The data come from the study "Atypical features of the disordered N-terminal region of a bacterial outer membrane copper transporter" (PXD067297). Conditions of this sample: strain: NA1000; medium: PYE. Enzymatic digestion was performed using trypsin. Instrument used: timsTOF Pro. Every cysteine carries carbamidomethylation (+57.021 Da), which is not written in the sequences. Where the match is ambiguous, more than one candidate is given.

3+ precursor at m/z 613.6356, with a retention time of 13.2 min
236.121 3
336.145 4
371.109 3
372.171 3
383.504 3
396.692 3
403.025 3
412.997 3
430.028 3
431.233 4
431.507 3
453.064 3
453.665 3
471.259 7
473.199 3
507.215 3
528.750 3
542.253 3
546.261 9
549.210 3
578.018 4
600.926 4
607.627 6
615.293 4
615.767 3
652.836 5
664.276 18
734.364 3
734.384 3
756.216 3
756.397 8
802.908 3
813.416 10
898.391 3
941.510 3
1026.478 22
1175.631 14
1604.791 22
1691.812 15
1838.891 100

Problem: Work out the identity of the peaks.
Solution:
431.233: y(3)
546.261: y(4)
756.397: y(6)
813.416: y(7)
941.510: y(8)
471.259: y(8)^2
1175.631: y(10)
652.836: y(11)^2
734.364: y(12)^2
1604.791: y(13)
802.908: y(13)^2
1691.812: y(14)
372.171: b(3)
664.276: b(5)
898.391: b(7)
1026.478: b(8)
542.253: b(9)^2
607.627: precursor-H2O^3
1838.891: precursor

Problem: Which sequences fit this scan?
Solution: FSHYEPHKGPIDQQR [99%]

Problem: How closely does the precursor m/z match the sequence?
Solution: The expected m/z is 613.6359, making the error -0.5 ppm.

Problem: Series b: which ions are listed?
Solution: b3, b5, b7, b8 and b9.

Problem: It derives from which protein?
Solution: Large ribosomal subunit assembly factor BipA (bipA, A0A0H3C6J8), residues 476 to 490.